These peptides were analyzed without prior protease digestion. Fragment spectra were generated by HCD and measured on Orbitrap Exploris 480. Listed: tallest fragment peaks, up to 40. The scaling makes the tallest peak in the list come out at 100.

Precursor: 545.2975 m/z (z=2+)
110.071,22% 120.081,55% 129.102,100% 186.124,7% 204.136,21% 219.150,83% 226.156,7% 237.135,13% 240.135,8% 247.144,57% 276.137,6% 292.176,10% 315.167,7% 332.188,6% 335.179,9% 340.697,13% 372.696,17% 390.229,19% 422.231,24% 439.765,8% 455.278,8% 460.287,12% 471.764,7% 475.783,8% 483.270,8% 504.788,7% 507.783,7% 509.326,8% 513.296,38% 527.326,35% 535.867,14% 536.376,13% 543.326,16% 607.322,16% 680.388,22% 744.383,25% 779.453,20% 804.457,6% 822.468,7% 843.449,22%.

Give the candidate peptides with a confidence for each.
FVVHM(ox)KQKG
Reliability: 0.99
Next best: none found

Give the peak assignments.
  110.071 imm. H
  120.081 imm. F
  186.124 y2-H2O
  204.136 y2
  219.150 a2
  237.135 int. VH
  247.144 b2
  276.137 int. M(ox)K
  315.167 y3-NH3
  332.188 y3
  340.697 y6-CH4SO^2+
  372.696 y6^2+
  390.229 y7-CH4SO^2+
  422.231 y7^2+
  439.765 y8-CH4SO^2+
  455.278 a4
  460.287 y4
  471.764 y8^2+
  483.270 b4
  507.783 b8^2+
  513.296 p-CH4SO^2+
  543.326 y5-CH4SO
  607.322 y5
  680.388 y6-CH4SO
  744.383 y6
  779.453 y7-CH4SO
  822.468 b7-CH4SO
  843.449 y7

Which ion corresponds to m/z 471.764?
That peak, m/z 471.764, is y8^2+: the last 8 residues (VVHMKQKG), charge 2+.